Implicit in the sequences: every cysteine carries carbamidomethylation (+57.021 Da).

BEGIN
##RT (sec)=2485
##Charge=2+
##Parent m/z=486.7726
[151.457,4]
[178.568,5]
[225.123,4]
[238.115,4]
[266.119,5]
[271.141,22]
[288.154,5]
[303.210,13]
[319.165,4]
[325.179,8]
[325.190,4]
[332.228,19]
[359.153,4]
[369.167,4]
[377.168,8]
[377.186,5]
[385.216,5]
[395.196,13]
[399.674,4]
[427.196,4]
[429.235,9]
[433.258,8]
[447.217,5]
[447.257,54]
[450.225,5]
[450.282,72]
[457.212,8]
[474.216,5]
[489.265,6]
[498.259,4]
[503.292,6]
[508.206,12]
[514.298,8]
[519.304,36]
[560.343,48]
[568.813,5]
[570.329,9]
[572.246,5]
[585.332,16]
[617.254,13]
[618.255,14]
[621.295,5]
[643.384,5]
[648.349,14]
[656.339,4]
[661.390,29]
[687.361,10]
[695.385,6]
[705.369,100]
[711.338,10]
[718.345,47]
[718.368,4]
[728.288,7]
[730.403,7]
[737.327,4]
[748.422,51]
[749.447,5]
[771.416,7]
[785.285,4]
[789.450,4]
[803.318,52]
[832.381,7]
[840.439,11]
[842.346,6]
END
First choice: (pyro)-QISTIDGKK
Probability: 99%
Modifications: cyclisation to pyroglutamate on the N-terminus
Error: +1.9 ppm
Share of listed intensity explained: 25%
Species: Schizosaccharomyces pombe
Measured neutral mass: 971.531 Da
Peak assignments:
m/z 225.123: b2
m/z 332.228: y3
m/z 395.196: b4-H2O
m/z 447.257: y4
m/z 560.343: y5
m/z 643.384: y6-H2O
m/z 661.390: y6
m/z 748.422: y7

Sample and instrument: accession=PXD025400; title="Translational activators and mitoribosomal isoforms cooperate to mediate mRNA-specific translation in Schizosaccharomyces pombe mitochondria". Sample origin: Schizosaccharomyces pombe 927. Conditions of this sample: material: mitochondria; extract: anti-cMyc immunoprecipitate. Digest: trypsin. Instrument used: timsTOF Pro.